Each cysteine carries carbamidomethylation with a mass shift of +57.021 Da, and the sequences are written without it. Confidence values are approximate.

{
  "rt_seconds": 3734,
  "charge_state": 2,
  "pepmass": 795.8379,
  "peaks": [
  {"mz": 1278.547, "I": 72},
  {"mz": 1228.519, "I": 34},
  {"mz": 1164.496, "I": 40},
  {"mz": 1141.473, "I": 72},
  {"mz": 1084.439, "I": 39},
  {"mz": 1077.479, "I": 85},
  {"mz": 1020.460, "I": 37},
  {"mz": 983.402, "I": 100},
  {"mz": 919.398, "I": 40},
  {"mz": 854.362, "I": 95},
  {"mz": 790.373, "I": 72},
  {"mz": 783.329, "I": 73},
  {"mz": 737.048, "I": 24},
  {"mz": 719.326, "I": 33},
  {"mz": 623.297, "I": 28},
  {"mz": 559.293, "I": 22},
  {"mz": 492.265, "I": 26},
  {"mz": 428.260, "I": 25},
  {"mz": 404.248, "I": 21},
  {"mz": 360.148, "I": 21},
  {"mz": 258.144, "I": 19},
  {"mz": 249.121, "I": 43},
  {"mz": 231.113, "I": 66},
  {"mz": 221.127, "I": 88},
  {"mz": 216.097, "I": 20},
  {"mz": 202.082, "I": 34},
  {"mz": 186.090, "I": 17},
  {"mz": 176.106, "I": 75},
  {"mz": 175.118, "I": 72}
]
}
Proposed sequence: FTNSGTEACMGM[Oxidation]LR
Match confidence: 85%
Other possibilities: FTNSGTEACM[Oxidation]GMLR, 15%
These differ only in where the modification sits.
Mods: oxidation on M12
Molecular formula: C63H103N19O23S3
Matched intensity: 76%
Bonds covered: 10 of 13
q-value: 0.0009
Precursor neutral mass: 1589.661 Da
Annotated peaks under the best match: y1 175.118; NS internal 202.082; TN internal 216.097; a2 221.127; b2-H2O 231.113; b2 249.121; TNSG internal 360.148; y4-CH4SO 428.260; y4 492.265; y5 623.297; y6-CH4SO 719.326; y6 783.329; y7 854.362; y8 983.402; y9-CH4SO 1020.460; y10-CH4SO 1077.479; y9 1084.439; y10 1141.473; y11 1228.519; y12-CH4SO 1278.547

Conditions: The digest was prepared with trypsin. Which instrument? Q Exactive.